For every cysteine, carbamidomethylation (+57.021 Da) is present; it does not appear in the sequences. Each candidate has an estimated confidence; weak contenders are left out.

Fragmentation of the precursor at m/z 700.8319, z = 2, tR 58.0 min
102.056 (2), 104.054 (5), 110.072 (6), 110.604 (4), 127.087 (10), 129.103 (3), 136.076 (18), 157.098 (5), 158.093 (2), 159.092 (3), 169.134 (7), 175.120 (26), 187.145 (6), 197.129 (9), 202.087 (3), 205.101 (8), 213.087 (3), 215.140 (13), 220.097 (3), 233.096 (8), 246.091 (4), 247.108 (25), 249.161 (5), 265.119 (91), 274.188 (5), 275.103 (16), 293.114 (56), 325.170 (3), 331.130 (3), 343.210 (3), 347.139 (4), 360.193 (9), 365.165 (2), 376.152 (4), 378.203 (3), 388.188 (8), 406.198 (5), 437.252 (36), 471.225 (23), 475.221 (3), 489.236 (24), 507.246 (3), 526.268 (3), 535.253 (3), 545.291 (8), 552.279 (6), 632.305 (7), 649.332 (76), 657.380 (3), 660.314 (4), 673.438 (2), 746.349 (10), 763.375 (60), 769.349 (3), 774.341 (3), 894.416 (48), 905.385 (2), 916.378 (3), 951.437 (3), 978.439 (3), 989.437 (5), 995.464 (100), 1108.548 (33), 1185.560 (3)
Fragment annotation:
  175.120 y1 +R
  274.188 y2 +V
  437.252 y3 +Y
  552.279 y4 +D
  649.332 y5 +P
  325.170 y5++
  763.375 y6 +N
  894.416 y7 +M
  995.464 y8 +T
  1108.548 y9 +I
  293.114 b2 +EY
  406.198 b3 +I
  507.246 b4 +T
  158.093 y1-NH3
  535.253 y4-NH3
  632.305 y5-NH3
  746.349 y6-NH3
  978.439 y8-NH3
  275.103 b2-H2O
  388.188 b3-H2O
  489.236 b4-H2O
  102.056 a1
  265.119 a2
  378.203 a3
  187.145 int. IT-CO
  197.129 int. IT-H2O
  205.101 int. TM-CO
  213.087 int. PD
  215.140 int. IT
  233.096 int. TM
  246.091 int. MN
  347.139 int. TMN
  376.152 int. PDY
  475.221 int. PDYV
  104.054 M immonium
  136.076 Y immonium
Top candidate: EYITMNPDYVR - 99%
Elemental formula: C62H93N15O20S | Calculated mass: 1399.6442 Da | Error: +3.6 ppm | Share of listed intensity explained: 82% | Protein match: Valine--tRNA ligase (valS, Q6LZP0) | Position in protein: 138-148 | Organism: Methanococcus maripaludis | Measured neutral mass: 1399.649 Da | Order not shown by the fragments: E1-Y2

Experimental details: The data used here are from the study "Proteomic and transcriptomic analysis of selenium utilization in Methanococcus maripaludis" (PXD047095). The sample material stems from Methanococcus maripaludis. Recorded for this sample: strain: JJ (DSM 2067); genome: CP026606; material: cells; medium: McSe medium. Proteins were subjected to digestion with trypsin. Spectra were acquired by HCD fragmentation; the instrument was Q Exactive.